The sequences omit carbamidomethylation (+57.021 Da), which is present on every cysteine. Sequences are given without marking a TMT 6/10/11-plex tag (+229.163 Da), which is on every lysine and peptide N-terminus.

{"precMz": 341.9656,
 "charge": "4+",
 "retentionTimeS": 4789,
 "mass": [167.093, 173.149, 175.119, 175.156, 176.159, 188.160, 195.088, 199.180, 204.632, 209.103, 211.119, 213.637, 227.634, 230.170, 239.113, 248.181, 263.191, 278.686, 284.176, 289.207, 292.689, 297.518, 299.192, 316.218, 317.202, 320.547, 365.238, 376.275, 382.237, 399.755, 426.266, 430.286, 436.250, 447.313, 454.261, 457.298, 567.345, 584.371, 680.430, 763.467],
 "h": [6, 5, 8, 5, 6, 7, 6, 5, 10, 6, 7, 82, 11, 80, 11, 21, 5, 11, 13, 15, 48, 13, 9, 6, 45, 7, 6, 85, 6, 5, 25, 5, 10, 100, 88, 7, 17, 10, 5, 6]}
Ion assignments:
| m/z | ion |
|---|---|
| 209.103 | int(HA) |
| 211.119 | int(TH-CO) |
| 227.634 | b2++ |
| 230.170 | tag ion |
| 239.113 | int(TH) |
| 284.176 | b3++ |
| 289.207 | a1+ |
| 292.689 | y3++ |
| 317.202 | b1+ |
| 376.275 | y1+ |
| 382.237 | b5-H2O++ |
| 399.755 | y5++ |
| 426.266 | a2+ |
| 430.286 | y2-NH3+ |
| 436.250 | b2-H2O+ |
| 447.313 | y2+ |
| 454.261 | b2+ |
| 567.345 | b3+ |
| 584.371 | y3+ |
| 680.430 | b4+ |
| 763.467 | b5-H2O+ |
Call: SHILTHAK
How sure: high
Modified residues: only the fixed ones
Explained intensity: 73%
From protein: Transcriptional repressor protein YY1 (YY1, P25490)
Position in protein: 402-409
Protein's organism: Homo sapiens
Precursor neutral mass: 1363.833 Da
Order not shown by the fragments: none

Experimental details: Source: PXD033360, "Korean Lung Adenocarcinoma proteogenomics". The analysed material came from Homo sapiens. The sample: material: lung tissue; clinical group: never-smoker lung adenocarcinoma without EGFR or ALK alteration; extract: tryptic peptides, high-pH reversed-phase fraction, global proteome; fraction: 18. Proteins were digested with trypsin. The instrument was Q Exactive, and the fragmentation method was HCD.